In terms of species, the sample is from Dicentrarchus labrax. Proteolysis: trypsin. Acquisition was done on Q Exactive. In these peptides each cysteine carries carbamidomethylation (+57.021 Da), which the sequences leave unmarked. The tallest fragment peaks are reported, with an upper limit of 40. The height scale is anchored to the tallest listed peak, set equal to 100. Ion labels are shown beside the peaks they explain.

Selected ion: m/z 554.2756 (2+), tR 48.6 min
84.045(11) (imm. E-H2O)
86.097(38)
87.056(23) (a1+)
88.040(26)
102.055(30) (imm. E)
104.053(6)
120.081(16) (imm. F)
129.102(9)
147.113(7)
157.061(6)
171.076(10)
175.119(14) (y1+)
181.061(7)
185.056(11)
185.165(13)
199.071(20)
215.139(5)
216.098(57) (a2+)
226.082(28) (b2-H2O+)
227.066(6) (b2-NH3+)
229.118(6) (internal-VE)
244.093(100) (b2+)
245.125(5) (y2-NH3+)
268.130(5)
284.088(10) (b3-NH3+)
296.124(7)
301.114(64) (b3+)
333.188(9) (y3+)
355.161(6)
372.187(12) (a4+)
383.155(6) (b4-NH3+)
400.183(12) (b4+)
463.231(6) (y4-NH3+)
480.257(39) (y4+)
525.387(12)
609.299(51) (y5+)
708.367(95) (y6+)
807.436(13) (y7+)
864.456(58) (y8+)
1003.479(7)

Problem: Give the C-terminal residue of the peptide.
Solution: Arginine (R).

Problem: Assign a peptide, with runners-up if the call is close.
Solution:
- NEGVVEFASR (prob. 99%)

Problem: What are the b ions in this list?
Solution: b2, b3 and b4.

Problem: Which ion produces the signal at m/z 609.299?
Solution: m/z 609.299 represents y5+, namely the last 5 residues (EFASR), charge 1+.